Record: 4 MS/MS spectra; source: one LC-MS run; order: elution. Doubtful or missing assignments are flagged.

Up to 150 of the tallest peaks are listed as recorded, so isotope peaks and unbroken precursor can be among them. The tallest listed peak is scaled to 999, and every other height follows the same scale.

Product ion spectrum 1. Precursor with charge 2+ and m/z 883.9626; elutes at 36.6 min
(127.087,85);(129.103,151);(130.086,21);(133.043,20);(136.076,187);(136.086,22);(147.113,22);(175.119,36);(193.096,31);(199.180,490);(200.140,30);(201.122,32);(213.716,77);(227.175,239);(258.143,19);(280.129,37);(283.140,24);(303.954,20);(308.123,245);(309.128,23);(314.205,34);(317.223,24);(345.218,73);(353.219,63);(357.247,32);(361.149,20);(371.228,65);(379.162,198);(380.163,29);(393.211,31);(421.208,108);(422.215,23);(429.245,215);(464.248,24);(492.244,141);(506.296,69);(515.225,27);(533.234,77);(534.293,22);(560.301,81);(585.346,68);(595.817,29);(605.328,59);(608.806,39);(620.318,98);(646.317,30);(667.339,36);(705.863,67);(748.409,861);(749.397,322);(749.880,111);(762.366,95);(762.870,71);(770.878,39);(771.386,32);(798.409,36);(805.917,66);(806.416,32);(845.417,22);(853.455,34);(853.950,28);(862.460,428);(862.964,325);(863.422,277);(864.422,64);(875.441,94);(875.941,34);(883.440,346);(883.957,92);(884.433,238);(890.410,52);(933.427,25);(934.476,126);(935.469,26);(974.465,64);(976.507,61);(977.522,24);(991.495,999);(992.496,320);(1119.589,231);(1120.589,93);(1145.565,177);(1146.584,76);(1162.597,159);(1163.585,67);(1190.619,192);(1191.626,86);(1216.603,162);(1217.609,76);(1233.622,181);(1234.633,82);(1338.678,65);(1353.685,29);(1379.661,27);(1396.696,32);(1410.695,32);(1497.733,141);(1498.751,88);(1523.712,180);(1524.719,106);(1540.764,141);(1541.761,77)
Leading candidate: IISGYAK[Carbamyl]GADYRPGQK
How sure: 90%
Modifications: carbamylation on K7
Bonds covered: 11 of 15
Order not fixed by the main ion series: A9-D10, P13-Q15
Peak identities: 129.103 [y1-H2O], 130.086 [y1-NH3], 136.076 [imm Y], 147.113 [y1], 199.180 [a2], 201.122 [int. IS], 227.175 [b2], 258.143 [y2-NH3], 283.140 [int. PGQ], 308.123 [int. SGY], 309.128 [int. SGY isotope], 314.205 [b3], 353.219 [b4-H2O], 371.228 [b4], 379.162 [int. SGYA], 380.163 [int. SGYA isotope], 421.208 [int. ISGY], 422.215 [int. ISGY isotope], 429.245 [y4], 506.296 [a5], 534.293 [b5], 585.346 [y5], 605.328 [b6], 608.806 [y11-NH3++], 748.409 [y6], 762.366 [y14-NH3++], 762.870 [y14-NH3++ isotope], 770.878 [y14++], 771.386 [y14++ isotope], 875.441 [parent-NH3++], 875.941 [parent-NH3++ isotope], 883.957 [parent++], 934.476 [y8], 974.465 [y9-NH3], 991.495 [y9], 992.496 [y9 isotope], 1145.565 [y10-NH3], 1162.597 [y10], 1216.603 [y11-NH3], 1217.609 [y11-NH3 isotope], 1233.622 [y11], 1234.633 [y11 isotope], 1338.678 [b12], 1379.661 [y12-NH3], 1396.696 [y12], 1523.712 [y14-NH3], 1524.719 [y14-NH3 isotope]

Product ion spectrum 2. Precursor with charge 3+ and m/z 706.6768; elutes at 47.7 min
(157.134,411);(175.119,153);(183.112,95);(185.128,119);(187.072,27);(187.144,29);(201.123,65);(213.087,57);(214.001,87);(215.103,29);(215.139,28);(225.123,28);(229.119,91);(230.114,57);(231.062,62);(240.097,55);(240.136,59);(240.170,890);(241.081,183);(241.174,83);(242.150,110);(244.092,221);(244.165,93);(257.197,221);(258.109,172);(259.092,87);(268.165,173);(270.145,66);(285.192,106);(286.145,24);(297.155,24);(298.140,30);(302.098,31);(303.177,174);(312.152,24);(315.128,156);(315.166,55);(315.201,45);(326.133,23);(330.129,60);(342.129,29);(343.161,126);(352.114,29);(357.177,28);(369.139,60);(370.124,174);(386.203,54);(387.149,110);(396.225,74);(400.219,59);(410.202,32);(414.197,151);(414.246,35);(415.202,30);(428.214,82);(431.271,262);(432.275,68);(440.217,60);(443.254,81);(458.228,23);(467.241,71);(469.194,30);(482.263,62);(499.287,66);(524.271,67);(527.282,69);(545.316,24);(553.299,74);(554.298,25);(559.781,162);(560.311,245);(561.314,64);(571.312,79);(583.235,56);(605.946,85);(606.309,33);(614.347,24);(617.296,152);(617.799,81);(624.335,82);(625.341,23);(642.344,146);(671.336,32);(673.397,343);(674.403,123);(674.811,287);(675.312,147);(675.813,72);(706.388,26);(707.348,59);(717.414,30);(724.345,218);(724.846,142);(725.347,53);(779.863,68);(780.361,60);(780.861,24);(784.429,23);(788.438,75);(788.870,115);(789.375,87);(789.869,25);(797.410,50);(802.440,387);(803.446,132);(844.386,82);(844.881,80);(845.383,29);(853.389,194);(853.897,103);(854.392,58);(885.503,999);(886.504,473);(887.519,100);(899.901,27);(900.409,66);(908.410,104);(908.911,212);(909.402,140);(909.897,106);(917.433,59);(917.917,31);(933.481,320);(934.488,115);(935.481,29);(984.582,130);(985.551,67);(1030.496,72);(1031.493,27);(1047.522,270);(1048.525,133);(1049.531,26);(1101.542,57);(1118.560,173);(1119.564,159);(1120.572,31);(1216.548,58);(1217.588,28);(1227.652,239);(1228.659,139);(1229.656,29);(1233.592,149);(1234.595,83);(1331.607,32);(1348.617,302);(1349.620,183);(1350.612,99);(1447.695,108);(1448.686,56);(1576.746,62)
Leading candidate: K[Carbamyl]LQEEVDDANMELEKQR
How sure: 85%
Could also be: [Carbamyl]-KLQEEVDDANMELEKQR, 5%
Same sequence; the site is what is uncertain.
Modifications: carbamylation on K1
Bonds covered: 15 of 16
Order not fixed by the main ion series: K1-L2
Peak identities (first sequence): 175.119 [y1], 187.072 [int. DA], 201.123 [int. EV-CO], 215.103 [int. VD], 229.119 [int. EV], 230.114 [int. QE-CO], 231.062 [int. DD], 240.097 [int. QE-H2O], 241.081 [int. EE-H2O], 242.150 [int. LQ], 257.197 [a2], 258.109 [int. QE], 259.092 [int. EE], 268.165 [b2-NH3], 285.192 [b2], 286.145 [y2-NH3], 302.098 [int. DDA], 303.177 [y2], 330.129 [int. VDD], 369.139 [int. QEE-H2O], 386.203 [int. EKQ], 387.149 [int. QEE], 396.225 [b3-NH3], 414.246 [y3-NH3], 431.271 [y3], 432.275 [y3 isotope], 467.241 [y7++], 499.287 [int. LEKQ], 524.271 [y8++], 559.781 [y9++], 560.311 [y4], 561.314 [y4 isotope], 617.296 [y10++], 617.799 [y10++ isotope], 671.336 [b5], 673.397 [y5], 674.403 [y5 isotope], 674.811 [y11++], 675.312 [y11++ isotope], 675.813 [y11++ 2nd isotope], 724.345 [y12++], 724.846 [y12++ isotope], 725.347 [y12++ 2nd isotope], 779.863 [b13++], 780.361 [b13++ isotope], 780.861 [b13++ 2nd isotope], 784.429 [y6-H2O], 788.870 [y13++], 789.375 [y13++ isotope], 802.440 [y6], 803.446 [y6 isotope], 844.386 [b14++], 844.881 [b14++ isotope], 845.383 [b14++ 2nd isotope], 853.389 [y14++], 853.897 [y14++ isotope], 854.392 [y14++ 2nd isotope], 899.901 [b15-NH3++], 908.410 [b15++], 908.911 [y15-NH3++], 933.481 [y7], 934.488 [y7 isotope], 1030.496 [y8-NH3], 1031.493 [y8-NH3 isotope], 1047.522 [y8], 1048.525 [y8 isotope], 1049.531 [y8 2nd isotope], 1101.542 [y9-NH3], 1118.560 [y9], 1119.564 [y9 isotope], 1120.572 [y9 2nd isotope], 1216.548 [y10-NH3], 1233.592 [y10], 1234.595 [y10 isotope], 1331.607 [y11-NH3], 1348.617 [y11], 1349.620 [y11 isotope], 1350.612 [y11 2nd isotope], 1447.695 [y12], 1448.686 [y12 isotope], 1576.746 [y13]

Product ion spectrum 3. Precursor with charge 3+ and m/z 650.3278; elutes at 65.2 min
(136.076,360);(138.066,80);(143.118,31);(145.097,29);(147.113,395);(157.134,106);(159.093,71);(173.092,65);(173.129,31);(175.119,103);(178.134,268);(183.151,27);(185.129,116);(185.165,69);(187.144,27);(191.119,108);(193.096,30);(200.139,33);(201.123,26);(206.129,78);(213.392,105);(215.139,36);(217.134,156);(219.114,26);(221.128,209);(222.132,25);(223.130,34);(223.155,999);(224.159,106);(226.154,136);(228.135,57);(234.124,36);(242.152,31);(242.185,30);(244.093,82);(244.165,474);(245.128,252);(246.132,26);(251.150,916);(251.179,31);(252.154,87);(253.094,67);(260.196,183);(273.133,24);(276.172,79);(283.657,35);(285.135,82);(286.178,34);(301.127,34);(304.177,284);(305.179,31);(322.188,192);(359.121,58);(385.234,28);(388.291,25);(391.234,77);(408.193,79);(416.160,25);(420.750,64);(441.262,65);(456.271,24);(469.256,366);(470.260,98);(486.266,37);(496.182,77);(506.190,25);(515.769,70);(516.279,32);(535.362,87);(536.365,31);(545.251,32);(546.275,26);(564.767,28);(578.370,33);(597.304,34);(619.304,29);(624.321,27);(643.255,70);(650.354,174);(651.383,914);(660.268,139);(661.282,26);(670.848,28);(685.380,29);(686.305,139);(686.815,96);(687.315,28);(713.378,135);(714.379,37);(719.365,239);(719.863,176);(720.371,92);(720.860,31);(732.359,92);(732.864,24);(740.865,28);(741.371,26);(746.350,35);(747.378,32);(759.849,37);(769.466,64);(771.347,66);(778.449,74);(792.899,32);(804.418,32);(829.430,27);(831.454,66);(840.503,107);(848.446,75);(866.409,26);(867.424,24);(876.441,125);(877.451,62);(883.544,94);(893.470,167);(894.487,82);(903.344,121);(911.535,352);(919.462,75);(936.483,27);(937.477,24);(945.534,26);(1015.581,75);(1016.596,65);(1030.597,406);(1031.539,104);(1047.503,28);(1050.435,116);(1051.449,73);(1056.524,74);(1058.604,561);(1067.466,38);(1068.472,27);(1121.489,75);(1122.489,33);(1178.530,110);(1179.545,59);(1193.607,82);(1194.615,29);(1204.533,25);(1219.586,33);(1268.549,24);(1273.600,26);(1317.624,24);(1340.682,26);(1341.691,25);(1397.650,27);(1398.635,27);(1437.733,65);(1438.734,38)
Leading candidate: no reliable match

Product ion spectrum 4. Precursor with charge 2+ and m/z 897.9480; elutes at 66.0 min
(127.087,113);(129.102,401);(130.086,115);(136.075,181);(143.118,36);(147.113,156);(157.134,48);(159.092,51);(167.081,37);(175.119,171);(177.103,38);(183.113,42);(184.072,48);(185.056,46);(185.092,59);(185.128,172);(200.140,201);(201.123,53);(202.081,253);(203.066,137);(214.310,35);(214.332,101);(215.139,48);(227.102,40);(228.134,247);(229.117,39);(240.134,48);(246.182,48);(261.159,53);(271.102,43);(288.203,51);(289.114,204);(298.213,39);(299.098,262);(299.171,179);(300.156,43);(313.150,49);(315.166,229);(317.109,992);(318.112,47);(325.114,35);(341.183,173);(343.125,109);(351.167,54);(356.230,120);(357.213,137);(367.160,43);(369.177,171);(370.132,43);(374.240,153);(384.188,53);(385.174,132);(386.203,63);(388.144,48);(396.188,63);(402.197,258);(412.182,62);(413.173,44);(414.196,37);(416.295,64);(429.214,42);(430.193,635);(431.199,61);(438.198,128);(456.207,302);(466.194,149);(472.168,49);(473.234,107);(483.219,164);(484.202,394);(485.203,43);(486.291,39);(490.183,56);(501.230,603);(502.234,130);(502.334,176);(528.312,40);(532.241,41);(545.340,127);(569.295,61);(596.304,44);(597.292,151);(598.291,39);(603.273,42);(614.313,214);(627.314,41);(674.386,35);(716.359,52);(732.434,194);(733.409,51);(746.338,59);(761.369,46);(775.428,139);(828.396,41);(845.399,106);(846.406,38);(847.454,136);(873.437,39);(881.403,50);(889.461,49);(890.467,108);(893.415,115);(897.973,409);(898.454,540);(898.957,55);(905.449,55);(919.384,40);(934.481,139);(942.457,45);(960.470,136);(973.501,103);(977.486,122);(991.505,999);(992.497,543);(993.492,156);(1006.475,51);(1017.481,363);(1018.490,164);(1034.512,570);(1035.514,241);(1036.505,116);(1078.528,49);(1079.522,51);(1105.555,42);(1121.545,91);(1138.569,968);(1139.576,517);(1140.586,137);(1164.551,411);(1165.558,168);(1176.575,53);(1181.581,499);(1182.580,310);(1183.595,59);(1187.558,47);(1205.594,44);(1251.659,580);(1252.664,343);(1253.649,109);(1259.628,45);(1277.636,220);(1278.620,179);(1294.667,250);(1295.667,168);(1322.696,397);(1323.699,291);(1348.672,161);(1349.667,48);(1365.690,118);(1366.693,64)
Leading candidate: DSNLALFGSDTEK[Carbamyl]QVK
How sure: 85%
Modifications: carbamylation on K13
Bonds covered: 14 of 15
Order not fixed by the main ion series: D1-S2
Peak identities: 129.102 [y1-H2O], 130.086 [y1-NH3], 147.113 [y1], 157.134 [int. LA-CO], 184.072 [int. SN-H2O], 185.056 [b2-H2O], 185.128 [int. LA], 200.140 [int. NL-CO], 202.081 [int. SN], 203.066 [b2], 228.134 [int. NL], 246.182 [y2], 261.159 [int. LF], 289.114 [a3], 298.213 [int. LAL], 299.098 [b3-H2O], 299.171 [int. NLA], 315.166 [int. SNL], 317.109 [b3], 318.112 [b3 isotope], 356.230 [y3-H2O], 357.213 [y3-NH3], 374.240 [y3], 386.203 [int. SNLA], 402.197 [a4], 412.182 [b4-H2O], 430.193 [b4], 431.199 [b4 isotope], 473.234 [a5], 483.219 [b5-H2O], 484.202 [b5-NH3], 485.203 [b5-NH3 isotope], 501.230 [b5], 502.234 [b5 isotope], 528.312 [y4-NH3], 545.340 [y4], 596.304 [b6-H2O], 597.292 [b6-NH3], 598.291 [b6-NH3 isotope], 614.313 [b6], 674.386 [y5], 775.428 [y6], 873.437 [y7-NH3], 890.467 [y7], 960.470 [y8-NH3], 977.486 [y8], 1017.481 [y9-NH3], 1018.490 [y9-NH3 isotope], 1034.512 [y9], 1035.514 [y9 isotope], 1164.551 [y10-NH3], 1165.558 [y10-NH3 isotope], 1181.581 [y10], 1182.580 [y10 isotope], 1277.636 [y11-NH3], 1294.667 [y11], 1295.667 [y11 isotope], 1348.672 [y12-NH3], 1349.667 [y12-NH3 isotope], 1365.690 [y12], 1366.693 [y12 isotope]

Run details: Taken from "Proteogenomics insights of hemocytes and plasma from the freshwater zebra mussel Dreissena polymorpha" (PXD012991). The sample originates from Dreissena polymorpha. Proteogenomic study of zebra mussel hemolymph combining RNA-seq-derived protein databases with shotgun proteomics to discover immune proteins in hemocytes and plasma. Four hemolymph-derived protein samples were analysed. Digestion of the proteins employed trypsin. These spectra were measured on Q Exactive.